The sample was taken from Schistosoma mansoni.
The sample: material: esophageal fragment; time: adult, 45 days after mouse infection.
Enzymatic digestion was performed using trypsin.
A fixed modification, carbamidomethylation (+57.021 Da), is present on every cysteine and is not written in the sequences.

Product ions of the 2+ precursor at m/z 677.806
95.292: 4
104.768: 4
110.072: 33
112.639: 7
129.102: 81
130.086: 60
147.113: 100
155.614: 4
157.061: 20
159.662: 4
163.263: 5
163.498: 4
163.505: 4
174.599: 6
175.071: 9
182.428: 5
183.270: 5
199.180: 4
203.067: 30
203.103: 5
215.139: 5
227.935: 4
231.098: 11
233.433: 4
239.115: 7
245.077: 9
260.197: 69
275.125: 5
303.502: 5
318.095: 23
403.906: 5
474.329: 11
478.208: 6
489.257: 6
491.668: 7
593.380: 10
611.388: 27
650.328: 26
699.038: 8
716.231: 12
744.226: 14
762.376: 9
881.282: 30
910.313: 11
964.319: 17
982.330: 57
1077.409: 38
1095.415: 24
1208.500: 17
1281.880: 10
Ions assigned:
y1 +K	147.113
y2 +I	260.197
y4 +TI	474.329
y5 +H	611.388
b2 +SD	203.067
b3 +D	318.095
b6 +ECH	744.226
b7 +H	881.282
b8 +T	982.330
b8^2+	491.668
b9 +I	1095.415
b10 +I	1208.500
y1-H2O	129.102
y1-NH3	130.086
y5-H2O	593.380
b8-H2O	964.319
b9-H2O	1077.409
a2	175.071
a6	716.231
internal TI	215.139
internal HT	239.115
internal DE	245.077
internal HH	275.125
internal HHTI	489.257
immonium H	110.072
What it could be:
* SDDECHHTIIK [0.99]
Formula: C55H87N17O21S | Observed mass: 1353.597 Da